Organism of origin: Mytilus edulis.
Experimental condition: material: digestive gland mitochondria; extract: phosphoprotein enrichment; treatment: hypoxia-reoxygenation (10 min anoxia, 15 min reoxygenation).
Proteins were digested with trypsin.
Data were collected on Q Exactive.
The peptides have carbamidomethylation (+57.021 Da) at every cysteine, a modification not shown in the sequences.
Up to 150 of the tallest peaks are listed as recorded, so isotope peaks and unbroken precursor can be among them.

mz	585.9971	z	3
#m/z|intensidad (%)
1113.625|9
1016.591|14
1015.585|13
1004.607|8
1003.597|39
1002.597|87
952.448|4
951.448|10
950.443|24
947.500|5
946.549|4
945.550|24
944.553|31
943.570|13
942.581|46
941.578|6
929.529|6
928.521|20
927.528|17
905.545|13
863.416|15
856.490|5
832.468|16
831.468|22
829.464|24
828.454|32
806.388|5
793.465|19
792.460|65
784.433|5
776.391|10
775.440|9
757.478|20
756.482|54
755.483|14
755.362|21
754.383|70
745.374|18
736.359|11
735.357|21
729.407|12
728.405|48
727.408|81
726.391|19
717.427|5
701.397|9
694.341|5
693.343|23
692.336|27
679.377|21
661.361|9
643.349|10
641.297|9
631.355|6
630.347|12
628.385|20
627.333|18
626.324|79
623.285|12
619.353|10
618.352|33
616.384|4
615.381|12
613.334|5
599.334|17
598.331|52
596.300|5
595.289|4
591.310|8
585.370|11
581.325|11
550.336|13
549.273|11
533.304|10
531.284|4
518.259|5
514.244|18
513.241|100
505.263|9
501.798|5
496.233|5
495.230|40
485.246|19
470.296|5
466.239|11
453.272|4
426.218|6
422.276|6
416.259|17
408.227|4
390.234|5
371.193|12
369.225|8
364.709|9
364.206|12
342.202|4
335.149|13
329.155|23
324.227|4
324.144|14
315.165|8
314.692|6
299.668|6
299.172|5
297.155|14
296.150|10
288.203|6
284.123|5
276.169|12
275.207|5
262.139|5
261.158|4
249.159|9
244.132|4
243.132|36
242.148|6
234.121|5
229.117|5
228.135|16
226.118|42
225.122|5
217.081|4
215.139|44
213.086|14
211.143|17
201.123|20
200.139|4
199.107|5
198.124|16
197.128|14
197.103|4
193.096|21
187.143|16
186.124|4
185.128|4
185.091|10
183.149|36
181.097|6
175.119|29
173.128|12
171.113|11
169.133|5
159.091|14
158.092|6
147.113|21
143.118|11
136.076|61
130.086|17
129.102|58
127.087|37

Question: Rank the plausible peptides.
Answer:
- GRDPSIQPILEQFKK: secure, 99%

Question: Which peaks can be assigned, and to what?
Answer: y1 at 147.113 | y2 at 275.207 | y3 at 422.276 | y4 at 550.336 | y5 at 679.377 | y6 at 792.460 | y7 at 905.545 | y7 2+ at 453.272 | y8 at 1002.597 | y8 2+ at 501.798 | b3 at 329.155 | b5 at 513.241 | b6 at 626.324 | b7 at 754.383 | b8 2+ at 426.218 | y1-H2O at 129.102 | y1-NH3 at 130.086 | y4-NH3 at 533.304 | y5-H2O at 661.361 | y6-NH3 at 775.440 | y9-NH3 at 1113.625 | b2-NH3 at 197.103 | b5-H2O at 495.230 | b9-NH3 at 947.500 | a5 at 485.246 | a6 at 598.331 | a7 at 726.391 | int PIL at 324.227 | int LEQ at 371.193 | int LEQF at 518.259 | int PILEQ at 581.325 | b5-H2O M+1 at 496.233 | b5 M+1 at 514.244 | a6 M+1 at 599.334 | y6 M+1 at 793.465 | y8 M+1 at 1003.597 | y8 M+2 at 1004.607